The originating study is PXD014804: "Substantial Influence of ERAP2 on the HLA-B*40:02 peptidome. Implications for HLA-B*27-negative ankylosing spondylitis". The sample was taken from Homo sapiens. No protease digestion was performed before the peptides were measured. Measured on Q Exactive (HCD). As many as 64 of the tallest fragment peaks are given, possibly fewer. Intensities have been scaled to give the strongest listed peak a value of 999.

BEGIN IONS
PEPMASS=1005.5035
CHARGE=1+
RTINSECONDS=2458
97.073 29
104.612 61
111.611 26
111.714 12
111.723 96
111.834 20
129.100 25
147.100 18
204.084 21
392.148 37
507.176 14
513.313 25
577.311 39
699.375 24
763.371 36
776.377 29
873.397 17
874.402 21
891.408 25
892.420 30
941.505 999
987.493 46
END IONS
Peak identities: {"y5-CH4SO+": 513.313, "y5+": 577.311, "y7-CH4SO+": 699.375, "y7+": 763.371, "b8+": 874.402, "y8+": 892.420, "precursor-CH4SO+": 941.505, "precursor-H2O+": 987.493}
Match: LEADRM[+15.9949]AAL
Posterior probability: 0.90
Calculated mass: 1004.4961 Da; Precursor mass error: +0.1 ppm; Bonds covered: 4 of 8; Source protein: Ezrin (EZR, P15311); Species: Homo sapiens; Order not fixed by the main ion series: A3-D4, R5-A8